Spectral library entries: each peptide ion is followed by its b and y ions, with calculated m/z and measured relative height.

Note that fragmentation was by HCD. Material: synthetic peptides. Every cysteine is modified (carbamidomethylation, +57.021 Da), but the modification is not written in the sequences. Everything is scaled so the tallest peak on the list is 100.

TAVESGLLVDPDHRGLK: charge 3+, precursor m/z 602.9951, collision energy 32
147.113	46	y1
159.113	6	y3^2
173.092	100	b2
260.197	13	y2
272.160	23	b3
411.733	29	y7^2
518.780	16	y9^2
575.322	25	y10^2
610.378	44	y5
631.864	10	y11^2
660.375	18	y12^2
703.891	83	y13^2
768.412	60	y14^2
774.394	15	b15^2
817.947	62	y15^2
822.458	99	y7
937.485	32	y8
1036.553	14	y9

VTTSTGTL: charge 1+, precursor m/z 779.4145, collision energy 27
201.123	21	b2
233.150	20	y2
290.171	17	y3
302.171	19	b3
389.203	32	b4
391.219	64	y4
478.251	74	y5
490.251	51	b5
547.272	53	b6
579.298	100	y6
648.320	88	b7
680.346	27	y7

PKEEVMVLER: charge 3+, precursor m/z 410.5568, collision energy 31
175.119	24	y1
209.126	4	y3^2
226.155	9	b2
242.624	1	b4^2
258.661	3	y4^2
292.158	4	b5^2
304.162	24	y2
324.181	1	y5^2
355.198	4	b3
357.678	3	b6^2
417.246	100	y3
438.236	1	y7^2
484.240	9	b4
516.314	84	y4
566.805	2	y9^2
583.309	16	b5
647.354	25	y5
714.349	18	b6
746.423	1	y6
813.417	2	b7

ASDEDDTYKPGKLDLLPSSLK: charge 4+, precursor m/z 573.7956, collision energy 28
147.113	7	y1
159.076	32	b2
260.197	2	y2
266.160	5	y5^2
274.103	3	b3
347.229	1	y3
403.146	1	b4
434.261	3	y4
518.173	1	b5
531.314	37	y5
550.262	1	b15^3
553.994	2	y15^3
592.336	3	y16^3
630.679	15	y17^3
633.200	1	b6
634.385	25	y12^2
644.398	9	y6
673.693	31	y18^3
698.432	9	y13^2
712.035	100	y19^3
741.046	74	y20^3
757.482	12	y7
779.964	9	y14^2
830.488	11	y15^2
872.509	12	y8
888.001	13	y16^2
945.515	23	y17^2
985.593	7	y9
1010.036	5	y18^2
1267.762	4	y12

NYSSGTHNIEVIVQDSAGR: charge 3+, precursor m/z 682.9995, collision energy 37
175.119	38	y1
232.140	17	y2
278.114	26	b2
390.210	80	y4
505.237	50	y5
633.295	100	y6
732.363	81	y7
845.448	50	y8
861.349	13	b8
885.442	14	y17^2
944.516	32	y9
974.433	8	b9
1073.559	32	y10
1103.475	50	b10
1186.643	16	y11
1202.544	27	b11
1300.686	19	y12
1315.628	10	b12

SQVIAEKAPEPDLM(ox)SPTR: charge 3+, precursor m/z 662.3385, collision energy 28
175.119	2	y1
216.098	100	b2
315.166	40	b3
360.689	1	y6^2
373.219	3	y3
414.235	1	b8^2
428.250	4	b4
460.251	8	y4
466.729	28	y8^2
499.287	2	b5
579.777	6	y10^2
607.287	6	y5
615.295	4	y11^2
628.330	2	b6
679.343	9	y12^2
720.371	9	y6
743.864	6	y13^2
779.383	29	y14^2
827.462	8	b8
835.398	4	y7
835.925	36	y15^2
885.459	31	y16^2
932.451	28	y8
1053.557	7	b10
1061.493	3	y9
1158.546	51	y10
1229.583	14	y11
1357.678	1	y12

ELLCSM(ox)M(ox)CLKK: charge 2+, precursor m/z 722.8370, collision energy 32
147.113	26	y1
243.134	100	b2
275.208	25	y2
356.218	15	b3
388.292	6	y3
465.216	3	y7^2
516.249	2	b4
545.232	34	y8^2
548.323	12	y4
601.774	40	y9^2
658.316	9	y10^2
695.358	10	y5
842.393	10	y6
897.352	3	b7
929.425	40	y7
1089.456	40	y8
1170.466	1	b9
1202.540	17	y9

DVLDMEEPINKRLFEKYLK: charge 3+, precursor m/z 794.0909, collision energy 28
147.113	16	y1
215.103	68	b2
260.197	9	y2
328.187	16	b3
423.260	9	y3
443.214	26	b4
551.355	4	y4
574.254	5	b5
680.398	6	y5
774.967	43	y12^2
839.488	26	y13^2
904.009	50	y14^2
969.529	50	y15^2
1027.043	100	y16^2
1083.585	56	y17^2
1117.580	4	b18^2

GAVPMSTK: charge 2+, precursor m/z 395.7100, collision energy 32
129.066	10	b2
147.113	9	y1
228.134	6	b3
248.160	11	y2
282.147	38	y5^2
331.681	1	y6^2
335.193	39	y3
466.233	21	y4
563.286	100	y5
662.354	7	y6

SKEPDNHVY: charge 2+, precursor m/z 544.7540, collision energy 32
182.081	11	y1
216.134	75	b2
281.150	10	y2
345.177	68	b3
372.669	3	y6^2
404.683	44	b7^2
418.208	10	y3
437.190	3	y7^2
454.217	11	b8^2
501.238	4	y8^2
532.251	11	y4
557.257	3	b5
647.278	10	y5
671.299	9	b6
744.331	100	y6
808.358	30	b7
873.374	25	y7

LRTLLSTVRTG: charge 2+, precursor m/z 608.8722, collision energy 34
177.087	26	y2
270.192	40	b2
333.188	10	y3
371.240	13	b3
432.257	8	y4
484.324	8	b4
520.832	76	b9^2
533.304	16	y5
552.330	19	y10^2
571.356	18	b10^2
597.408	27	b5
620.336	76	y6
684.440	15	b6
733.420	55	y7
785.488	32	b7
846.504	35	y8
884.556	23	b8
947.552	100	y9